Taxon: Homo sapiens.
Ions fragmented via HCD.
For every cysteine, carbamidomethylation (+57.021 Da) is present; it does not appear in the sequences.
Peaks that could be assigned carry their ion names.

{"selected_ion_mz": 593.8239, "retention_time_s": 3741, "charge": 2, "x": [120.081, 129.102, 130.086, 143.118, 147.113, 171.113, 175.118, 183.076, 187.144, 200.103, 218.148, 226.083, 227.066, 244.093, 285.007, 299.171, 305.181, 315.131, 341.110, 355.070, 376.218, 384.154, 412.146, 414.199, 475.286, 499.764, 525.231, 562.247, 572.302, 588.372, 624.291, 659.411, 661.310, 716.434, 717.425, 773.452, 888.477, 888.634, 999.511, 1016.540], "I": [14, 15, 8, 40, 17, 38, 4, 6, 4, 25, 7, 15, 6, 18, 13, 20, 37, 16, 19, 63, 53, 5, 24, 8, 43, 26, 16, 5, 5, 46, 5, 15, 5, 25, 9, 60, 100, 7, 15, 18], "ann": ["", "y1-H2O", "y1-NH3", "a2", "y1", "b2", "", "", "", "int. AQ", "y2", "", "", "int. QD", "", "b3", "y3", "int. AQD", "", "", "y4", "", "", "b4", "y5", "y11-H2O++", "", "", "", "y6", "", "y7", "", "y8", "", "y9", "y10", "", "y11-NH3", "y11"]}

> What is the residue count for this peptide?
It has 13 residues.

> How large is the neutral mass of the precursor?
1185.633 Da, calculated as (m/z − 1.00728) × 2.

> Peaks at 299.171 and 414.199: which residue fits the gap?
With a residue mass of 115.027, aspartate (D) matches the gap of 115.028.

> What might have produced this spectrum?
VAQDGGALVASAK, 0.99

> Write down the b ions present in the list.
b2, b3 and b4.

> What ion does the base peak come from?
The signal at m/z 888.477 corresponds to y10, namely the last 10 residues (DGGALVASAK), charge 1+.

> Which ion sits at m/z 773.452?
That peak, m/z 773.452, is y9: the last 9 residues (GGALVASAK), charge 1+.